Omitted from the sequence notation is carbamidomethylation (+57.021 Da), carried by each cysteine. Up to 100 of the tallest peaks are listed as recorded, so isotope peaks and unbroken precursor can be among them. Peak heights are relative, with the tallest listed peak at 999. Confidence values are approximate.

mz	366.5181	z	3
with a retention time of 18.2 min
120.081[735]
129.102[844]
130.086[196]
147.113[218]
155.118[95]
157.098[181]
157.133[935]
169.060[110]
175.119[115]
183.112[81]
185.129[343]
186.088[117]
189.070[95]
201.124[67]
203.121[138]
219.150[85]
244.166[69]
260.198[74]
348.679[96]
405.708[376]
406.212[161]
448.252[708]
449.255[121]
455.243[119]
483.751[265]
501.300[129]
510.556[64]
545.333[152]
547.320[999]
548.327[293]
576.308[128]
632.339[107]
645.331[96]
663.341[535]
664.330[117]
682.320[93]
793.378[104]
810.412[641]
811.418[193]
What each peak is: y1 = 147.113 | y5 = 576.308 | y6 = 663.341 | y7 = 810.412 | y7++ = 405.708 | y8++ = 455.243 | y9++ = 483.751 | b2 = 189.070 | y1-H2O = 129.102 | y1-NH3 = 130.086 | y6-H2O = 645.331 | y7-NH3 = 793.378 | Imm-F = 120.081 | y7++ iso1 = 406.212 | y7 iso1 = 811.418
ID: MGVFSSRGEK, 0.99
Modifications: none
Molecular formula: C46H76N14O15S
Explained intensity: 47%
Bond coverage: 6 of 9
Source protein: Dolichyl-phosphate beta-glucosyltransferase (Alg5, Q9DB25)
Residues: 149-158
Measured neutral mass: 1096.532 Da
Order not fixed by the main ion series: S6-E9

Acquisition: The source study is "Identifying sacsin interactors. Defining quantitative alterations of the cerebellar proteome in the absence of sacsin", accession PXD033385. The study covers Homo sapiens and Mus musculus. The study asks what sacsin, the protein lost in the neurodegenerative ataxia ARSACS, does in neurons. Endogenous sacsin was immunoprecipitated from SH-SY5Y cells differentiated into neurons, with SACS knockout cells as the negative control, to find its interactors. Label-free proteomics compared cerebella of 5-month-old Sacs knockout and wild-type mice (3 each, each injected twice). Experimental condition: strain: C57BL/6; material: cerebellum; genotype: Sacs knockout; extract: whole tissue lysate (8 M urea); method: Orbitrap Exploris 480. Proteins were cut into peptides with trypsin. Fragmented using HCD.